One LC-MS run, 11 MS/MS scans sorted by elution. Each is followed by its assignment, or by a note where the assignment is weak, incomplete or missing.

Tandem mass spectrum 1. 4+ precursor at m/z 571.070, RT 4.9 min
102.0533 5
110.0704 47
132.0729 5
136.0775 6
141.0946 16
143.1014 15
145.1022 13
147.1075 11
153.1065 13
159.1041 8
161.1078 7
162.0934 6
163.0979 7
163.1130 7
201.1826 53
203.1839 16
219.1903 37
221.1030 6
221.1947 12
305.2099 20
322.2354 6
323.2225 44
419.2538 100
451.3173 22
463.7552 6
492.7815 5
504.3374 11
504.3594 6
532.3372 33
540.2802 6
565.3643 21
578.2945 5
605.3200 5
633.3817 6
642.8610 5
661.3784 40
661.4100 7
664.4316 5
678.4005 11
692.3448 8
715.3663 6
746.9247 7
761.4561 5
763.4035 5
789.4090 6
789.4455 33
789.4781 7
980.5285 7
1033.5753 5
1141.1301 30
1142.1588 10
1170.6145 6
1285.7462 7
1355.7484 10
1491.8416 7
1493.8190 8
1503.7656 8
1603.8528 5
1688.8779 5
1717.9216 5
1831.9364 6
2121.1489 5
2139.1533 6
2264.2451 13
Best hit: (itraq8)-DIQQHK(itraq8)DNNEK(itraq8)
Probability: 30%
Competing matches: none
Precursor neutral mass: 2280.251 Da
Annotation:
102.0533 5 n/a
110.0704 47 imm H
132.0729 5 n/a
136.0775 6 n/a
141.0946 16 n/a
143.1014 15 n/a
145.1022 13 n/a
147.1075 11 n/a
153.1065 13 n/a
159.1041 8 n/a
161.1078 7 n/a
162.0934 6 n/a
163.0979 7 n/a
163.1130 7 n/a
201.1826 53 n/a
203.1839 16 n/a
219.1903 37 n/a
221.1030 6 n/a
221.1947 12 n/a
305.2099 20 n/a
322.2354 6 n/a
323.2225 44 n/a
419.2538 100 n/a
451.3173 22 y(1)
463.7552 6 b(5)(2+)
492.7815 5 n/a
504.3374 11 n/a
504.3594 6 n/a
532.3372 33 n/a
540.2802 6 n/a
565.3643 21 n/a
578.2945 5 n/a
605.3200 5 n/a
633.3817 6 a(3)
642.8610 5 n/a
661.3784 40 b(3)
661.4100 7 n/a
664.4316 5 n/a
678.4005 11 y(6)(2+)
692.3448 8 n/a
715.3663 6 n/a
746.9247 7 y(7)(2+)
761.4561 5 n/a
763.4035 5 n/a
789.4090 6 n/a
789.4455 33 b(4)
789.4781 7 n/a
980.5285 7 n/a
1033.5753 5 n/a
1141.1301 30 n/a
1142.1588 10 n/a
1170.6145 6 n/a
1285.7462 7 n/a
1355.7484 10 y(6)
1491.8416 7 n/a
1493.8190 8 n/a
1503.7656 8 n/a
1603.8528 5 y(8)-17
1688.8779 5 n/a
1717.9216 5 n/a
1831.9364 6 n/a
2121.1489 5 n/a
2139.1533 6 n/a
2264.2451 13 n/a

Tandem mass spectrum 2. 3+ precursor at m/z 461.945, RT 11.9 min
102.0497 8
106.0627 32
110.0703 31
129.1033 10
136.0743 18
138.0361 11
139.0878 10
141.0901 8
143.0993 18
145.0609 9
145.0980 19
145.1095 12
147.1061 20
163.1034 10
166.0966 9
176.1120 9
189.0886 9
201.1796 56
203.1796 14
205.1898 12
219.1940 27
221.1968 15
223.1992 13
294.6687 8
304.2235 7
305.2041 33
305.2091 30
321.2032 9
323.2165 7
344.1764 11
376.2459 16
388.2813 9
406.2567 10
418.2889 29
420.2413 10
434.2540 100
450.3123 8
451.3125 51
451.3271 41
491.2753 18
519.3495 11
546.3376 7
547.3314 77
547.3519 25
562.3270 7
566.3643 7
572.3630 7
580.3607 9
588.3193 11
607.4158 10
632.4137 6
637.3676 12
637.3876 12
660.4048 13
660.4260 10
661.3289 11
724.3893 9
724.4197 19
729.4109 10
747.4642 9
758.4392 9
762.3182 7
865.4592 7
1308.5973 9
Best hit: (itraq8)-ELLSGEK(itraq8)
Probability: 90%
Competing matches: none
PTMs: an iTRAQ 8-plex tag on the N-terminus and an iTRAQ 8-plex tag on K7; Precursor neutral mass: 1382.813 Da
Annotation:
102.0497 8 n/a
106.0627 32 n/a
110.0703 31 n/a
129.1033 10 n/a
136.0743 18 n/a
138.0361 11 n/a
139.0878 10 n/a
141.0901 8 n/a
143.0993 18 n/a
145.0609 9 n/a
145.0980 19 n/a
145.1095 12 n/a
147.1061 20 n/a
163.1034 10 n/a
166.0966 9 n/a
176.1120 9 n/a
189.0886 9 n/a
201.1796 56 n/a
203.1796 14 n/a
205.1898 12 n/a
219.1940 27 n/a
221.1968 15 n/a
223.1992 13 n/a
294.6687 8 n/a
304.2235 7 n/a
305.2041 33 n/a
305.2091 30 n/a
321.2032 9 n/a
323.2165 7 n/a
344.1764 11 n/a
376.2459 16 n/a
388.2813 9 n/a
406.2567 10 a(1)
418.2889 29 n/a
420.2413 10 n/a
434.2540 100 b(1)
450.3123 8 n/a
451.3125 51 y(1)
451.3271 41 n/a
491.2753 18 n/a
519.3495 11 a(2)
546.3376 7 n/a
547.3314 77 b(2)
547.3519 25 n/a
562.3270 7 n/a
566.3643 7 n/a
572.3630 7 n/a
580.3607 9 y(2)
588.3193 11 n/a
607.4158 10 n/a
632.4137 6 n/a
637.3676 12 n/a
637.3876 12 y(3)
660.4048 13 n/a
660.4260 10 b(3)
661.3289 11 n/a
724.3893 9 n/a
724.4197 19 y(4)
729.4109 10 n/a
747.4642 9 b(4)
758.4392 9 n/a
762.3182 7 n/a
865.4592 7 n/a
1308.5973 9 n/a

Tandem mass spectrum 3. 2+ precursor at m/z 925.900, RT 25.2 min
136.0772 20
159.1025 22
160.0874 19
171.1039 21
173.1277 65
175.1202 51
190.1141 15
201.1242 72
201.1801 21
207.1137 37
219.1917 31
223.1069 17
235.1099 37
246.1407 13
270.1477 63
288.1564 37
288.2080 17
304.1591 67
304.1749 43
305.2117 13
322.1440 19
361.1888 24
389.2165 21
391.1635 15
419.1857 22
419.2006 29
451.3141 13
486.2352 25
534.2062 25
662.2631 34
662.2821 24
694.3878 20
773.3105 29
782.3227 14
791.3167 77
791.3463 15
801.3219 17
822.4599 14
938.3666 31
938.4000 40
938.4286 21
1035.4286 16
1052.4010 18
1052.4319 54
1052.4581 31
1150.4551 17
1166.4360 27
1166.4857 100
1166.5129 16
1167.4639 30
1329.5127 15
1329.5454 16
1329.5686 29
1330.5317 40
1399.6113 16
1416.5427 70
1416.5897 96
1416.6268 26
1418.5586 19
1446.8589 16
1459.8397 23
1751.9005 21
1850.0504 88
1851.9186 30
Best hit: unidentified
Precursor neutral mass: 1849.785 Da

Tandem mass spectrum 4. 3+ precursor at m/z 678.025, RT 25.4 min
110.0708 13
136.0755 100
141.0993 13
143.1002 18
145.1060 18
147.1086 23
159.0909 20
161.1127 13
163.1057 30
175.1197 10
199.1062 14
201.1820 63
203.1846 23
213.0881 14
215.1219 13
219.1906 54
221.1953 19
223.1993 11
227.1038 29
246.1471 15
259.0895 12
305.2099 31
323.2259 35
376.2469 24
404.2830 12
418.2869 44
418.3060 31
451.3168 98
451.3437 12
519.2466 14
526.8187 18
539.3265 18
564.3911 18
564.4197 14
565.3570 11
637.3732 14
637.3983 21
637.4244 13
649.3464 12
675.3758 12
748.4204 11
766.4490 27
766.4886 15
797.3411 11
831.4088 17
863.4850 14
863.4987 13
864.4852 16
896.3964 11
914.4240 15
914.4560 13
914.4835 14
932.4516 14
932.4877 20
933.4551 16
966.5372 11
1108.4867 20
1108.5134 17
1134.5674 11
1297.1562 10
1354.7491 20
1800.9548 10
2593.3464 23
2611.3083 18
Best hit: unassigned
Precursor neutral mass: 2031.053 Da

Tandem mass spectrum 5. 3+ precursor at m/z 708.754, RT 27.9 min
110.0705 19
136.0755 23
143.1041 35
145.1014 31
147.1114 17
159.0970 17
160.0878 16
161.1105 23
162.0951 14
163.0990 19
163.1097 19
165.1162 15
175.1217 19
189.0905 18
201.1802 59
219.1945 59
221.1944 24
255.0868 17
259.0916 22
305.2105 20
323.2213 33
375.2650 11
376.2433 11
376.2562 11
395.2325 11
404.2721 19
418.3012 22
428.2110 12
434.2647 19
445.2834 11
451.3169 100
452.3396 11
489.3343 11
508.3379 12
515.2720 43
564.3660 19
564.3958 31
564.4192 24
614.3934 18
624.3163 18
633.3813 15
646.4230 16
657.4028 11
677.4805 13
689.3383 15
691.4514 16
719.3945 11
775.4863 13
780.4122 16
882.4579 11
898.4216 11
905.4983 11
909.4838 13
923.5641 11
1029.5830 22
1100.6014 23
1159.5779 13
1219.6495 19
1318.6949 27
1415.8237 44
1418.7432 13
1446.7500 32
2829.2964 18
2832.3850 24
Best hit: unidentified
Precursor neutral mass: 2123.240 Da

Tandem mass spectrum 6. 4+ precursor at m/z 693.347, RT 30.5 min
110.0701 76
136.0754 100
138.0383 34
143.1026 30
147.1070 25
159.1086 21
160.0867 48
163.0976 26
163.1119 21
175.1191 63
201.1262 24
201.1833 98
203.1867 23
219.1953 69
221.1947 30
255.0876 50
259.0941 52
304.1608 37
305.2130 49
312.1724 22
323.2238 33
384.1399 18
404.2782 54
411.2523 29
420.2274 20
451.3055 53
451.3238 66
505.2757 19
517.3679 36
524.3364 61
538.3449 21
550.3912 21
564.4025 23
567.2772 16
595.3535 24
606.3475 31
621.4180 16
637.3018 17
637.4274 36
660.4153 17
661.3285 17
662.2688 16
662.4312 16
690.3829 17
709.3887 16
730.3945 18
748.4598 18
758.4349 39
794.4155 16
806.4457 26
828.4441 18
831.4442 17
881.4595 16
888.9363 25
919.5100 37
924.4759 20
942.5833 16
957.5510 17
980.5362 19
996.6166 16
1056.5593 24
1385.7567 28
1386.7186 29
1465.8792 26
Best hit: (itraq8)-SEDLGLHVFDEDDNDQILVHR
Probability: 70%
Competing matches: none
Precursor neutral mass: 2769.359 Da
Annotation:
110.0701 76 imm H
136.0754 100 n/a
138.0383 34 n/a
143.1026 30 n/a
147.1070 25 n/a
159.1086 21 n/a
160.0867 48 n/a
163.0976 26 n/a
163.1119 21 n/a
175.1191 63 y(1)
201.1262 24 n/a
201.1833 98 n/a
203.1867 23 n/a
219.1953 69 n/a
221.1947 30 n/a
255.0876 50 n/a
259.0941 52 n/a
304.1608 37 n/a
305.2130 49 cleaved tag
312.1724 22 y(2)
323.2238 33 n/a
384.1399 18 n/a
404.2782 54 n/a
411.2523 29 y(3)
420.2274 20 n/a
451.3055 53 n/a
451.3238 66 n/a
505.2757 19 n/a
517.3679 36 n/a
524.3364 61 y(4)
538.3449 21 n/a
550.3912 21 n/a
564.4025 23 n/a
567.2772 16 n/a
595.3535 24 n/a
606.3475 31 n/a
621.4180 16 n/a
637.3018 17 n/a
637.4274 36 n/a
660.4153 17 n/a
661.3285 17 n/a
662.2688 16 n/a
662.4312 16 n/a
690.3829 17 n/a
709.3887 16 n/a
730.3945 18 n/a
748.4598 18 y(6)-17
758.4349 39 n/a
794.4155 16 n/a
806.4457 26 n/a
828.4441 18 n/a
831.4442 17 n/a
881.4595 16 n/a
888.9363 25 n/a
919.5100 37 b(6)
924.4759 20 n/a
942.5833 16 n/a
957.5510 17 n/a
980.5362 19 n/a
996.6166 16 n/a
1056.5593 24 b(7)
1385.7567 28 n/a
1386.7186 29 n/a
1465.8792 26 n/a

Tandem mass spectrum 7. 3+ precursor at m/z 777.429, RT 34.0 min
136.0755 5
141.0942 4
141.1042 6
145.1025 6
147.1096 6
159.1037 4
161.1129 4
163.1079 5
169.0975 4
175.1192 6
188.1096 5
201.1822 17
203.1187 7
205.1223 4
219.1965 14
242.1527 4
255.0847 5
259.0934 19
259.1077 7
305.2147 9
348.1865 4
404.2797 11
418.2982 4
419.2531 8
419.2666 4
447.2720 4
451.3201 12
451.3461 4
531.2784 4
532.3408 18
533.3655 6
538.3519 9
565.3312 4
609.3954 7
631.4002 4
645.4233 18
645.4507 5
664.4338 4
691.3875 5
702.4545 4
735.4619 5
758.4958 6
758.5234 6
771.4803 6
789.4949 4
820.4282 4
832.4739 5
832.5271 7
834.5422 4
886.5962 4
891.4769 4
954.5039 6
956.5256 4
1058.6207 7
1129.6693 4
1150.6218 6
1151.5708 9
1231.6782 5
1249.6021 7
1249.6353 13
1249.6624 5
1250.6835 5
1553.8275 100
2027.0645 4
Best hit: (itraq8)-AAIAASLMDSSSSVANVK(itraq8)
Probability: 85%
Competing matches: none
PTMs: an iTRAQ 8-plex tag on the N-terminus and an iTRAQ 8-plex tag on K18; Precursor neutral mass: 2329.265 Da
Annotation:
136.0755 5 n/a
141.0942 4 n/a
141.1042 6 n/a
145.1025 6 n/a
147.1096 6 n/a
159.1037 4 n/a
161.1129 4 n/a
163.1079 5 n/a
169.0975 4 n/a
175.1192 6 n/a
188.1096 5 n/a
201.1822 17 n/a
203.1187 7 n/a
205.1223 4 n/a
219.1965 14 n/a
242.1527 4 n/a
255.0847 5 n/a
259.0934 19 n/a
259.1077 7 n/a
305.2147 9 cleaved tag
348.1865 4 n/a
404.2797 11 n/a
418.2982 4 n/a
419.2531 8 n/a
419.2666 4 n/a
447.2720 4 n/a
451.3201 12 y(1)
451.3461 4 n/a
531.2784 4 n/a
532.3408 18 n/a
533.3655 6 y(2)-17
538.3519 9 n/a
565.3312 4 n/a
609.3954 7 n/a
631.4002 4 b(4)
645.4233 18 n/a
645.4507 5 n/a
664.4338 4 y(3)
691.3875 5 n/a
702.4545 4 b(5)
735.4619 5 y(4)
758.4958 6 n/a
758.5234 6 n/a
771.4803 6 b(6)-18
789.4949 4 b(6)
820.4282 4 n/a
832.4739 5 n/a
832.5271 7 n/a
834.5422 4 y(5)
886.5962 4 n/a
891.4769 4 n/a
954.5039 6 n/a
956.5256 4 n/a
1058.6207 7 n/a
1129.6693 4 n/a
1150.6218 6 n/a
1151.5708 9 n/a
1231.6782 5 n/a
1249.6021 7 n/a
1249.6353 13 n/a
1249.6624 5 n/a
1250.6835 5 n/a
1553.8275 100 n/a
2027.0645 4 n/a

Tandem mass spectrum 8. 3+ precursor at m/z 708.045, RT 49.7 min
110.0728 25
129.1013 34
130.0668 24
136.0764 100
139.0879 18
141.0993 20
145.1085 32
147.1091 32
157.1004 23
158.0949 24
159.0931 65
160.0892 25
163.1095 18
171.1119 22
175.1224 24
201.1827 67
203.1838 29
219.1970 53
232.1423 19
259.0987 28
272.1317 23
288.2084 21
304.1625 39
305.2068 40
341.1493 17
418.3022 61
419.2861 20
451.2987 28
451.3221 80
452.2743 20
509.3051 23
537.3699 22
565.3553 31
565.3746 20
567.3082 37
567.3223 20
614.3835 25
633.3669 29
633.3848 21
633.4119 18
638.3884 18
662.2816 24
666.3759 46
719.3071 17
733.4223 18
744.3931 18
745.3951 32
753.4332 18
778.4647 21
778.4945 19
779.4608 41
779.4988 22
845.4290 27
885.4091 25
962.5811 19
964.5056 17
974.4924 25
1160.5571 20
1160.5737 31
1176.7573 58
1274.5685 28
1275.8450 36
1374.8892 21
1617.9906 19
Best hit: (itraq8)-LFVGGLAWETPTEELR
Probability: 70%
Competing matches: none
Precursor neutral mass: 2121.113 Da
Annotation:
110.0728 25 n/a
129.1013 34 n/a
130.0668 24 n/a
136.0764 100 n/a
139.0879 18 n/a
141.0993 20 n/a
145.1085 32 n/a
147.1091 32 n/a
157.1004 23 n/a
158.0949 24 y(1)-17
159.0931 65 imm W
160.0892 25 n/a
163.1095 18 n/a
171.1119 22 n/a
175.1224 24 y(1)
201.1827 67 n/a
203.1838 29 n/a
219.1970 53 n/a
232.1423 19 n/a
259.0987 28 n/a
272.1317 23 n/a
288.2084 21 y(2)
304.1625 39 n/a
305.2068 40 n/a
341.1493 17 n/a
418.3022 61 b(1)
419.2861 20 n/a
451.2987 28 n/a
451.3221 80 n/a
452.2743 20 n/a
509.3051 23 n/a
537.3699 22 a(2)
565.3553 31 n/a
565.3746 20 b(2)
567.3082 37 n/a
567.3223 20 n/a
614.3835 25 n/a
633.3669 29 n/a
633.3848 21 n/a
633.4119 18 n/a
638.3884 18 n/a
662.2816 24 n/a
666.3759 46 n/a
719.3071 17 n/a
733.4223 18 n/a
744.3931 18 y(6)
745.3951 32 n/a
753.4332 18 n/a
778.4647 21 b(5)
778.4945 19 n/a
779.4608 41 n/a
779.4988 22 n/a
845.4290 27 y(7)
885.4091 25 n/a
962.5811 19 b(7)
964.5056 17 n/a
974.4924 25 y(8)
1160.5571 20 y(9)
1160.5737 31 n/a
1176.7573 58 n/a
1274.5685 28 n/a
1275.8450 36 n/a
1374.8892 21 n/a
1617.9906 19 n/a

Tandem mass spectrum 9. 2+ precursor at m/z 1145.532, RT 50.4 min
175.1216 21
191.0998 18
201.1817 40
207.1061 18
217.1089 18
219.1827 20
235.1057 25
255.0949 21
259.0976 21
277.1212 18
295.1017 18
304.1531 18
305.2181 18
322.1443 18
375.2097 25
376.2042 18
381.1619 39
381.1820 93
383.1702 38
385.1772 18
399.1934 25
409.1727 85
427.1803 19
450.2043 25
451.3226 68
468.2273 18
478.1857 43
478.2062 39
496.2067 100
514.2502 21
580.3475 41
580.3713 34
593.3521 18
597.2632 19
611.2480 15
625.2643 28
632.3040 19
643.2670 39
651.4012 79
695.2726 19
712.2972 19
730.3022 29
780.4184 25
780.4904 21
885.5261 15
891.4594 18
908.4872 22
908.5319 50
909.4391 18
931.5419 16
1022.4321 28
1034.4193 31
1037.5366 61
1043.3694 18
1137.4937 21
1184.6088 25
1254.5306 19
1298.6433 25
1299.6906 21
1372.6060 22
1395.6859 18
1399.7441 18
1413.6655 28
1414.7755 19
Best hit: not identified
Precursor neutral mass: 2289.049 Da

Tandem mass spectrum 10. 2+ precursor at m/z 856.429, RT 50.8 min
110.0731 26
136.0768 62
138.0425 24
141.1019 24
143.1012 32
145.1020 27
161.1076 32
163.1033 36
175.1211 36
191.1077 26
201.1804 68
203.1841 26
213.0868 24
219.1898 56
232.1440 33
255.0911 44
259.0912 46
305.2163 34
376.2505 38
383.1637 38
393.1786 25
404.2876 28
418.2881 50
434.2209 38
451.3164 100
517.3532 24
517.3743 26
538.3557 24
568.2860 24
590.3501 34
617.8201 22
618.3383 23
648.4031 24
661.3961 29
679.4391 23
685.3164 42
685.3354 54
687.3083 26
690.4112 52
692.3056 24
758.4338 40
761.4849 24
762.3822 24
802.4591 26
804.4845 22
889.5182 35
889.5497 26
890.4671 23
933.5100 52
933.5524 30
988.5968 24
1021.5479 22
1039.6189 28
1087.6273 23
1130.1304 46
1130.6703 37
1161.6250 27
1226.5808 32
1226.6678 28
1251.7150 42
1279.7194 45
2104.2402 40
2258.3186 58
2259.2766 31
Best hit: unassigned
Precursor neutral mass: 1710.843 Da

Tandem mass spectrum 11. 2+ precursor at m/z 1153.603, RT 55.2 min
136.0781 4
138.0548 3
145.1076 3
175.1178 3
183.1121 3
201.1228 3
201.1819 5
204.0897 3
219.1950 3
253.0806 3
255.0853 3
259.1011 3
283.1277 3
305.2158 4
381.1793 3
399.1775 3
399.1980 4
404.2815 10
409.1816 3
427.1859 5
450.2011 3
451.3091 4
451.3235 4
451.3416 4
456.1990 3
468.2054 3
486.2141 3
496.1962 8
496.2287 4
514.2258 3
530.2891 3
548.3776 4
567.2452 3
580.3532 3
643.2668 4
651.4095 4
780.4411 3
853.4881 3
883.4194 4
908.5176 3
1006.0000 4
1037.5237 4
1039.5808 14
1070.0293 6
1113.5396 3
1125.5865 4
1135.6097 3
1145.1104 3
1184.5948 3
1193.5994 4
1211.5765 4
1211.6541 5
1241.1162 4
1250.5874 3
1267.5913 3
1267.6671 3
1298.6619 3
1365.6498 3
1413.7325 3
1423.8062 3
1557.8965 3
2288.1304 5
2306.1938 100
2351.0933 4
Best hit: no confident match
Precursor neutral mass: 2305.191 Da

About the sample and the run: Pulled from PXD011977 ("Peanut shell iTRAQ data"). The sample originates from Arachis hypogaea. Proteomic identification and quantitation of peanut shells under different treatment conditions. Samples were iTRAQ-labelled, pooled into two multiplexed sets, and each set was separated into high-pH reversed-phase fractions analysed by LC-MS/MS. Sample conditions: run type: fraction series; material: shell; extract: high-pH reversed-phase peptide fraction; itraq channels: mixed treatment conditions. Protease used: trypsin. The instrument in this experiment was TripleTOF 5600.